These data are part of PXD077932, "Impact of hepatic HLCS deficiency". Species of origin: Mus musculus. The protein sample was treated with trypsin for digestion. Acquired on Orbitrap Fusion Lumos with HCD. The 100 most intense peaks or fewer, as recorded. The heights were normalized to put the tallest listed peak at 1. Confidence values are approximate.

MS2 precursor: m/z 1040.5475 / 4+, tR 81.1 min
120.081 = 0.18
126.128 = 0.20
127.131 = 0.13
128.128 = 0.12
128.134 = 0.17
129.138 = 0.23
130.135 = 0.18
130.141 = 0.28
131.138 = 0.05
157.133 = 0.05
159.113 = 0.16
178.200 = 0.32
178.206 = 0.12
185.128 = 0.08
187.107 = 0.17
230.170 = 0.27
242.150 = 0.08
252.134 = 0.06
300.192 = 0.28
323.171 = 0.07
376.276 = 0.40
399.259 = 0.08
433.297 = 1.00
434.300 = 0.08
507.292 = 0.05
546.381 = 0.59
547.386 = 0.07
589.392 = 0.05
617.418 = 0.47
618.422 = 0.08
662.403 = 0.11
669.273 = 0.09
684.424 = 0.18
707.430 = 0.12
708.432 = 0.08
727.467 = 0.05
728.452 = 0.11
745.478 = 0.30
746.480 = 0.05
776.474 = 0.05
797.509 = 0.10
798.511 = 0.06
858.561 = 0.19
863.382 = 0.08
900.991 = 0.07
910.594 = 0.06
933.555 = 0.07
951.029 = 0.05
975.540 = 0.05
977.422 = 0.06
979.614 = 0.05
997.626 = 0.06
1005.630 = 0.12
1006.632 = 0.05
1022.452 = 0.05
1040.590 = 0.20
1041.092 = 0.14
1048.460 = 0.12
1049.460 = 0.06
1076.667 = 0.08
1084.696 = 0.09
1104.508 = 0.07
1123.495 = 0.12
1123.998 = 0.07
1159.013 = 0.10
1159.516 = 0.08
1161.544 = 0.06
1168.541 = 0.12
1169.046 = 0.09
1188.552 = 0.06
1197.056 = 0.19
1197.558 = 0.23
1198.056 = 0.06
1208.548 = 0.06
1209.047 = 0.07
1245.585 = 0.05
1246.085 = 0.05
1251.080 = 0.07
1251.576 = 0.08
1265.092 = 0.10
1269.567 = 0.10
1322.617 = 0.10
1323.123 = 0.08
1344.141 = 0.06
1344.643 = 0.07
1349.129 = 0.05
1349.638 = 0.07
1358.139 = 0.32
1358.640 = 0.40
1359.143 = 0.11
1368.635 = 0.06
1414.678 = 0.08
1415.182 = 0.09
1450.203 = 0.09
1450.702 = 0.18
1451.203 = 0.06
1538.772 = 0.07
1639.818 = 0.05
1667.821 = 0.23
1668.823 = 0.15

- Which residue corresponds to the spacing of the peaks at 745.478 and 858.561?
  The spacing comes out at 113.083. That corresponds to leucine or isoleucine (L/I), residue mass 113.084.

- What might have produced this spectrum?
  SVLVTTGFPTHFNHEPPEETDGPPGAIALAAFLQALGK(+229.16)
Confidence in the match: secure, 99%

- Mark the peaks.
  y1 376.28 | y2 433.30 | y3 546.38 | y4 617.42 | y5 745.48 | y6 858.56 | y7 1005.63 | y8 1076.67 | b2 187.11 | b3 300.19 | b4 399.26 | b14 1538.77 | b15 1667.82 | b21^2 1168.54 | b22^2 1197.06 | b23^2 1245.59 | b25^2 1322.62 | b26^2 1358.14 | b27^2 1414.68 | b28^2 1450.20 | y5-NH3 728.45 | b22-NH3^2 1188.55 | b26-H2O^2 1349.13 | a2 159.11 | a15 1639.82 | int(AI-CO) 157.13 | int(AI) 185.13 | int(LQ) 242.15 | int(GPP) 252.13 | int(PPGA) 323.17 | int(PPGAIA) 507.29 | int(PPEETD) 669.27 | imm F 120.08 | whole tag 230.17 | reporter 126.13 | reporter 127.13 | reporter 128.13 | reporter 128.13 | reporter 129.14 | reporter 130.14 | reporter 130.14 | reporter 131.14 | y2 isotope 434.30 | y3 isotope 547.39 | y4 isotope 618.42 | y5 isotope 746.48 | y7 isotope 1006.63 | b21^2 isotope 1169.05 | b22^2 isotope 1197.56 | b22^2 2nd isotope 1198.06 | b23^2 isotope 1246.09 | b25^2 isotope 1323.12 | b26-H2O^2 isotope 1349.64 | b26^2 isotope 1358.64 | b26^2 2nd isotope 1359.14 | b27^2 isotope 1415.18 | b28^2 isotope 1450.70 | b28^2 2nd isotope 1451.20 | b15 isotope 1668.82